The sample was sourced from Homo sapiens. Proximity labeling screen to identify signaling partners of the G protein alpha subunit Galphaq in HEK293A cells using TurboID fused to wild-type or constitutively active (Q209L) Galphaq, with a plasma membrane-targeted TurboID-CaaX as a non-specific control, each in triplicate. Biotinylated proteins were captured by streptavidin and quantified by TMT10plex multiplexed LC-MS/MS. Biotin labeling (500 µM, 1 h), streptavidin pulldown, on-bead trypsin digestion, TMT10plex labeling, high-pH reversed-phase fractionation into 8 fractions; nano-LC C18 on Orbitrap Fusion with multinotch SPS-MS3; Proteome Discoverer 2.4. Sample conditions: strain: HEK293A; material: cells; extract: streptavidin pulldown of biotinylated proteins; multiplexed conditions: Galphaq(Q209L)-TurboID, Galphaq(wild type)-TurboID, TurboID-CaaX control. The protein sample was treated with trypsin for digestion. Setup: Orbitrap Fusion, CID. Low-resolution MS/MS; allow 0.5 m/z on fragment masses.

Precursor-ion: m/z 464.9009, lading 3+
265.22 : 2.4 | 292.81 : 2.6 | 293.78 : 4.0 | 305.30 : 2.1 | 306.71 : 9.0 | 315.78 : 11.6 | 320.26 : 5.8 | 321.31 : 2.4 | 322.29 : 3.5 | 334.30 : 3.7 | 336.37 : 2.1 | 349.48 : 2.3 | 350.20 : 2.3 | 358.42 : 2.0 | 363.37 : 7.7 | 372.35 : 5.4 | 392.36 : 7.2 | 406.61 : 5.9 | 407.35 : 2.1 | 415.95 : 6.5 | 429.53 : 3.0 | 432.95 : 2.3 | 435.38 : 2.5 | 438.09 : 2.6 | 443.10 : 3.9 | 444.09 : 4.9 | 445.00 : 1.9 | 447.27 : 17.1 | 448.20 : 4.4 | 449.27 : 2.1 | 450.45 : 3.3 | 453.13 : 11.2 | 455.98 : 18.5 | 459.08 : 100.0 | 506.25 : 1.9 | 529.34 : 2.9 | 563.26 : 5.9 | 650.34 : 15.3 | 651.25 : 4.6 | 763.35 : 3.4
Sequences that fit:
1. [TMTpro]-SHTLSGGC[Carbamidomethyl]GGR (99%)
Chemical formula: C49[13C]7H94N18[15N]2O19S | Mass error: -6.6 ppm | Share of listed intensity explained: 56% | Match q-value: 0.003 | Protein match: Insulin receptor substrate 2 (IRS2, Q9Y4H2) | Protein positions: 402-412 | Species: Homo sapiens | Measured neutral mass: 1391.681 Da | Order not fixed by the main ion series: G7-R11
Assigned peaks: 306.71 (b3-H2O++); 315.78 (b3++); 392.36 (b1); 415.95 (b5++); 459.08 (parent-H2O+++); 506.25 (y5); 529.34 (b2); 563.26 (y6); 650.34 (y7); 651.25 (y7 13C); 763.35 (y8)